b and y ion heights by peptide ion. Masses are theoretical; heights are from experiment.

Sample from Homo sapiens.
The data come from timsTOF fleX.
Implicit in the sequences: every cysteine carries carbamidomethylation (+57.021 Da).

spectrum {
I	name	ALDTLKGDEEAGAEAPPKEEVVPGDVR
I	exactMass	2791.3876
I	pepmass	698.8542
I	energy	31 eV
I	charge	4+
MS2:
- 274.187 58% <y2>
- 543.289 53% <y5>
- 642.357 96% <y6>
- 696.878 67% <y13++>
- 700.831 79% <b14++>
- 761.399 88% <y14++>
- 814.430 100% <b8>
- 825.428 88% <y16++>
- 860.947 81% <y17++>
- 1026.492 37% <b20++>
- 1076.014 67% <y21++>
- 1076.026 32% <b21++>
}

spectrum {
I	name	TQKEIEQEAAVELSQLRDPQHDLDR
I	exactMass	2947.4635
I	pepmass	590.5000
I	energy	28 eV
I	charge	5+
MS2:
- 403.230 49% <y3>
- 429.222 62% <b7++>
- 440.717 52% <y7++>
- 487.251 54% <b4>
- 518.257 66% <y4>
- 600.335 19% <b5>
- 632.823 52% <y10++>
- 655.316 44% <y5>
- 678.836 33% <b12++>
- 729.378 23% <b6>
- 735.378 87% <b13++>
- 740.369 45% <y12++>
- 783.374 43% <y6>
- 796.911 100% <y13++>
- 857.436 20% <b7>
- 861.432 67% <y14++>
- 880.427 47% <y7>
- 899.465 9% <b16++>
- 910.966 70% <y15++>
- 946.485 55% <y16++>
- 982.003 45% <y17++>
- 986.479 7% <b8>
- 1110.554 37% <y19++>
}

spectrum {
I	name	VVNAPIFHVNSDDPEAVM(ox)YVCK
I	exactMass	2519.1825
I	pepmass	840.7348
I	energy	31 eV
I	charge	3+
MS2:
- 313.187 6% <b3>
- 384.224 35% <b4>
- 406.212 21% <y3>
- 408.193 60% <y6++>
- 489.282 46% <b9++>
- 546.303 29% <b10++>
- 556.759 36% <y9++>
- 569.275 27% <y4>
- 594.361 20% <b6>
- 647.333 15% <b12++>
- 671.786 30% <y11++>
- 704.846 13% <b13++>
- 715.302 6% <y12++>
- 716.311 100% <y5>
- 741.429 30% <b7>
- 753.373 6% <b14++>
- 815.379 17% <y6>
- 817.894 47% <b15++>
- 853.413 29% <b16++>
- 878.488 39% <b8>
- 886.416 21% <y7>
- 976.465 23% <b18++>
- 977.557 6% <b9>
- 1015.459 17% <y8>
- 1020.464 30% <y17++>
- 1068.990 41% <y18++>
- 1091.600 6% <b10>
- 1104.509 30% <y19++>
- 1107.530 32% <b20++>
- 1112.511 26% <y9>
- 1161.530 86% <y20++>
- 1187.546 53% <b21++>
- 1211.064 21% <y21++>
- 1293.659 12% <b12>
- 1408.686 32% <b13>
}

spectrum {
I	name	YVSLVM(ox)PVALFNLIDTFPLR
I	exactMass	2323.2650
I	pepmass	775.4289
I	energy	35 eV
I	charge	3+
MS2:
- 385.256 57% <y3>
- 532.324 29% <y4>
- 633.372 81% <y5>
- 709.359 33% <b6>
- 748.399 100% <y6>
- 808.464 56% <y14++>
- 861.483 41% <y7>
- 974.567 46% <y8>
- 976.517 29% <b9>
- 1031.574 32% <y18++>
- 1088.610 36% <y9>
- 1089.601 58% <b10>
- 1235.678 8% <y10>
- 1350.713 9% <b12>
}

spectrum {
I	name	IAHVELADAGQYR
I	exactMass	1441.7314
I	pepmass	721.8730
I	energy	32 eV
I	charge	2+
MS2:
- 322.187 83% <b3>
- 338.182 15% <y2>
- 550.298 65% <b5>
- 594.299 11% <y5>
- 663.382 73% <b6>
- 709.326 88% <y6>
- 780.363 39% <y7>
- 893.448 50% <y8>
- 1022.490 100% <y9>
- 1121.559 27% <y10>
- 1258.617 11% <y11>
}

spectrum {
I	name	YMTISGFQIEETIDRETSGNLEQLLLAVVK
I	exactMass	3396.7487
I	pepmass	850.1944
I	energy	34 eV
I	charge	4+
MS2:
- 529.371 100% <y5>
- 642.455 68% <y6>
- 755.539 57% <y7>
- 800.365 35% <b7>
- 883.598 52% <y8>
- 1012.640 15% <y9>
- 1050.089 38% <y19++>
- 1125.724 43% <y10>
- 1137.023 73% <b20++>
- 1179.132 98% <y21++>
}

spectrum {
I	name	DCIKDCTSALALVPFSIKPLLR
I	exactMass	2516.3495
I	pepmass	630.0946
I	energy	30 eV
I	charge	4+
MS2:
- 401.287 49% <y3>
- 487.313 23% <y8++>
- 498.340 84% <y4>
- 535.840 100% <y9++>
- 585.374 57% <y10++>
- 641.916 52% <y11++>
- 674.815 70% <b12++>
- 677.434 69% <y12++>
- 739.519 58% <y6>
- 769.495 36% <y14++>
- 813.011 49% <y15++>
- 893.349 44% <b7>
- 1235.539 27% <b11>
}